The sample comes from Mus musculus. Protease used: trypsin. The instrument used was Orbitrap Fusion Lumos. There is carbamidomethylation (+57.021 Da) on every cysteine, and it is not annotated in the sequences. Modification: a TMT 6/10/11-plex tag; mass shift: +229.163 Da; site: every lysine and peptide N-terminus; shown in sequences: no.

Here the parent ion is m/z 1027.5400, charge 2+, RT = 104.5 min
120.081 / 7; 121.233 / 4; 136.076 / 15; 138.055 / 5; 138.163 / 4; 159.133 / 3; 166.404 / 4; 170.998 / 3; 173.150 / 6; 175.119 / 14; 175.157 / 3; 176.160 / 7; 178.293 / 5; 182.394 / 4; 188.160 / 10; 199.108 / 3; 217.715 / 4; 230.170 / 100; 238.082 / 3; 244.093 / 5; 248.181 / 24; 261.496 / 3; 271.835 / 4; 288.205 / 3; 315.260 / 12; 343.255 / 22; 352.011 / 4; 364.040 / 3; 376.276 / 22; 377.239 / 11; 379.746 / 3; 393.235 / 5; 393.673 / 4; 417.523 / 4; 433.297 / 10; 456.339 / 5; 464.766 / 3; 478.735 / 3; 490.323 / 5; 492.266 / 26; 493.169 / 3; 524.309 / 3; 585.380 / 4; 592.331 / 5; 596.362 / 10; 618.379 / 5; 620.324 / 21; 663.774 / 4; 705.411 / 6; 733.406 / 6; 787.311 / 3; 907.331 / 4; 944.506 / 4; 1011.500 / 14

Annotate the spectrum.
376.276 y1; 433.297 y2; 596.362 y3; 944.506 y6; 377.239 b1; 492.266 b2; 620.324 b3; 733.406 b4; 1011.500 b6; 592.331 a3; 705.411 a4; 120.081 imm F; 136.076 imm Y; 230.170 cleaved tag

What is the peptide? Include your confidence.
FDQIYDVGYQYGK
Reliability: firm

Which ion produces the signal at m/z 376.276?
Ion: y1. m/z: 376.276. Corresponds to the last residue (K), charge 1+.

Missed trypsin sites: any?
None present.

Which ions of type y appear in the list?
y1, y2, y3 and y6.